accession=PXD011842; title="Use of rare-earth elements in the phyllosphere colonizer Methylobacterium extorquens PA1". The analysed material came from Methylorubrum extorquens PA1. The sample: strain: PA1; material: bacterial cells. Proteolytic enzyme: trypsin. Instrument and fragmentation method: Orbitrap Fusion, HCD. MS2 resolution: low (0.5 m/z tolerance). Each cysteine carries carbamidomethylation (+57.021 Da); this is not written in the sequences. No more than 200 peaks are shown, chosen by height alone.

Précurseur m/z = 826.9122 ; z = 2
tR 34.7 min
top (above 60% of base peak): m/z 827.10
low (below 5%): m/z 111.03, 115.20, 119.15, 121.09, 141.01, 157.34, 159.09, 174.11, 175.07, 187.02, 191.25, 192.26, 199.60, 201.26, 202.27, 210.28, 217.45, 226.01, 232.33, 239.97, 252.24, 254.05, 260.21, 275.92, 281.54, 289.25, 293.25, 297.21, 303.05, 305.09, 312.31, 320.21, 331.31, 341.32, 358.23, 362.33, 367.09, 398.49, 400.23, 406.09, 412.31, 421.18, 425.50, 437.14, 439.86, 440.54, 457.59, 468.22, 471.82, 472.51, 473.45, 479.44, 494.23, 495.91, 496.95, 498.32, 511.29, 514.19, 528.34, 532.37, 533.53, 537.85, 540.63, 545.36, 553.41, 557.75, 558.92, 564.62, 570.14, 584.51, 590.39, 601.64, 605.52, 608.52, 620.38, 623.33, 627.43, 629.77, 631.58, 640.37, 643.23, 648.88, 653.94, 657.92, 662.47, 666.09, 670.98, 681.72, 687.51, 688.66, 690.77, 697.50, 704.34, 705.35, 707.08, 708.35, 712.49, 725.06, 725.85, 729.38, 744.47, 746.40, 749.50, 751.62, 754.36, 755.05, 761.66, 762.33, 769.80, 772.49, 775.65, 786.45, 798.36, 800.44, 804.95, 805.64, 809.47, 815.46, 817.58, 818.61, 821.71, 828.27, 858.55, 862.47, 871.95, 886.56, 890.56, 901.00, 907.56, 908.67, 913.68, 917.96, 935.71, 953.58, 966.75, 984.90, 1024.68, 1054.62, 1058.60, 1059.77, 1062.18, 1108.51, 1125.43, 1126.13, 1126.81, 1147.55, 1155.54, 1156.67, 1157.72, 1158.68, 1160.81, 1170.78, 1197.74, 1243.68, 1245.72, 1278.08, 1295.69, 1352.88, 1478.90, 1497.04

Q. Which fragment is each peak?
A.
175.07	y1
232.33	y2
528.34	y5
746.40	y7
966.75	y9
1295.69	y12
115.20	b2
358.23	b4
457.59	b5
687.51	b7
744.47	b8
907.56	b9
1054.62	b10
1125.43	b11
1478.90	b15
157.34	y1-H2O
341.32	b4-NH3
890.56	b9-NH3
174.11	a3
688.66	b7 isotope

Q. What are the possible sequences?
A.
1. GGSRVTEGYFAPQAGR - 0.99

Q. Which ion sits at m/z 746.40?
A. Ion: y7. m/z: 746.40. Corresponds to the last 7 residues (FAPQAGR), charge 1+.

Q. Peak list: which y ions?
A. y1, y2, y5, y7, y9 and y12.